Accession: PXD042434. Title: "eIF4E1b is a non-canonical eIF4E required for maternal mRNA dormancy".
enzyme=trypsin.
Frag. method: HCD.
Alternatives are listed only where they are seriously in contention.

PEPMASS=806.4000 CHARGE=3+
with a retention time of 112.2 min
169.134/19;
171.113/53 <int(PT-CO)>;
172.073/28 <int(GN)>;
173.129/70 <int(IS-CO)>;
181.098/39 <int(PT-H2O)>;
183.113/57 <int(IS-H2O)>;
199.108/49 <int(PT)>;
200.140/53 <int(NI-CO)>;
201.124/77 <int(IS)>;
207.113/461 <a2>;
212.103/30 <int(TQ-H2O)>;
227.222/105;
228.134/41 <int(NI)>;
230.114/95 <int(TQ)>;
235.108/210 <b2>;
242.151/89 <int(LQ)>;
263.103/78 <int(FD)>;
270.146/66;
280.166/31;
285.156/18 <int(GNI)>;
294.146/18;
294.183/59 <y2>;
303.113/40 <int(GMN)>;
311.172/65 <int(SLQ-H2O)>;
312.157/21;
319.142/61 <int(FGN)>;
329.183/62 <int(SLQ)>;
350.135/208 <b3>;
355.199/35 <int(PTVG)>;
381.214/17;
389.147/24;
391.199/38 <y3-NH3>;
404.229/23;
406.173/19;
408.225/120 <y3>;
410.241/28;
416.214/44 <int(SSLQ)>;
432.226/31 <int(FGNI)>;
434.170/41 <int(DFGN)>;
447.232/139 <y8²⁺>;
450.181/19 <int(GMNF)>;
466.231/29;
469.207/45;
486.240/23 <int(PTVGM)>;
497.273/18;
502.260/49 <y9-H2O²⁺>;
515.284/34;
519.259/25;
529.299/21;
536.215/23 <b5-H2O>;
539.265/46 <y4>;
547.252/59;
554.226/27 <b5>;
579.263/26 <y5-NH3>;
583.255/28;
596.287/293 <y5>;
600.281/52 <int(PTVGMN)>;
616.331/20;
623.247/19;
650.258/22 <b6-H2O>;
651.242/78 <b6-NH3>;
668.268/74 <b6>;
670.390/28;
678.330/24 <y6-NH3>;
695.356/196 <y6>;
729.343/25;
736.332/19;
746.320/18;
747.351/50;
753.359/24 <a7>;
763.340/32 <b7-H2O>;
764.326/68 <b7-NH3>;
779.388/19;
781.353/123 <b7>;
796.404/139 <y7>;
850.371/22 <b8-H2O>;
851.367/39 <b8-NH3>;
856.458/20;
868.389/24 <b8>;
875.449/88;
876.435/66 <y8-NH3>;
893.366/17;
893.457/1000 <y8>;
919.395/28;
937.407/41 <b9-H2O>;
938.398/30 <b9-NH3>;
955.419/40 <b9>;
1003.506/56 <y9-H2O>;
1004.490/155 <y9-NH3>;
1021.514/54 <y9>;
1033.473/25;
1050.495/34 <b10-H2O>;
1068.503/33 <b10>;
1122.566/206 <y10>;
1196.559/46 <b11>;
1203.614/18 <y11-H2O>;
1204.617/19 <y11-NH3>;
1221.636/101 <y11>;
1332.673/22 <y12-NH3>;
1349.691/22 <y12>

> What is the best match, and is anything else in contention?
SFDFGNISSLQVTQPTVGMNFK, probability 99%

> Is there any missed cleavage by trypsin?
The peptide contains none.

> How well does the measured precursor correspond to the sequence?
Calculation gives m/z 806.3984, hence an error of +2.0 ppm.

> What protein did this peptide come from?
Small ribosomal subunit protein eS17 (rps17, Q6P6F0), residues 108 to 129.